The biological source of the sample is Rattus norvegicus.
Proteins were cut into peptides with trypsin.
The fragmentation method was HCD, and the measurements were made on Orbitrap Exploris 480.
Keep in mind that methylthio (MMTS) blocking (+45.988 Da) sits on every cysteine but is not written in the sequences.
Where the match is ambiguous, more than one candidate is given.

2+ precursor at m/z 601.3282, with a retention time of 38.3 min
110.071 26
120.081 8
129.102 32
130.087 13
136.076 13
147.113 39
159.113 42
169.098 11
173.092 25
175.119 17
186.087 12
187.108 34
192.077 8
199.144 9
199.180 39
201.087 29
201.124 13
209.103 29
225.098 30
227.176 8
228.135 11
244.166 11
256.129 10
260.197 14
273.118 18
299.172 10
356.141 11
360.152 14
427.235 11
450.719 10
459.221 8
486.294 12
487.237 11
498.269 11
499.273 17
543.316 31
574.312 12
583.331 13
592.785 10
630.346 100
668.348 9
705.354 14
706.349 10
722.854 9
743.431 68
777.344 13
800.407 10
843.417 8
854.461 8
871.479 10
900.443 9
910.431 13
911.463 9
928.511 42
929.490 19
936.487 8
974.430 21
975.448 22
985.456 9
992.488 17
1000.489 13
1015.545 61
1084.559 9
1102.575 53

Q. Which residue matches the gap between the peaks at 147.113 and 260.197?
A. Gap 113.084: leucine or isoleucine (L/I), residue mass 113.084.

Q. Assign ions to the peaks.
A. 147.113 -> y1, 260.197 -> y2, 486.294 -> y4, 543.316 -> y5, 630.346 -> y6, 743.431 -> y7, 871.479 -> y8, 928.511 -> y9, 1015.545 -> y10, 1102.575 -> y11, 187.108 -> b2, 459.221 -> b5, 129.102 -> y1-H2O, 130.087 -> y1-NH3, 854.461 -> y8-NH3, 499.273 -> y10-H2O^2+, 1084.559 -> y11-H2O, 169.098 -> b2-H2O, 256.129 -> b3-H2O, 159.113 -> a2, 186.087 -> int. GQ, 201.124 -> int. IS, 273.118 -> int. SGQ, 299.172 -> int. GQI, 360.152 -> int. SSGQ

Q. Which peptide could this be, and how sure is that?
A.
#1 VSSGQISGPEIK 0.99

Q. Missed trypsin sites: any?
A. No.

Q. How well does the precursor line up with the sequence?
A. Error in ppm: +5.7 (calculated m/z 601.3248).

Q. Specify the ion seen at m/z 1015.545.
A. The identity of the m/z 1015.545 peak is y10: the last 10 residues (SGQISGPEIK), charge 1+.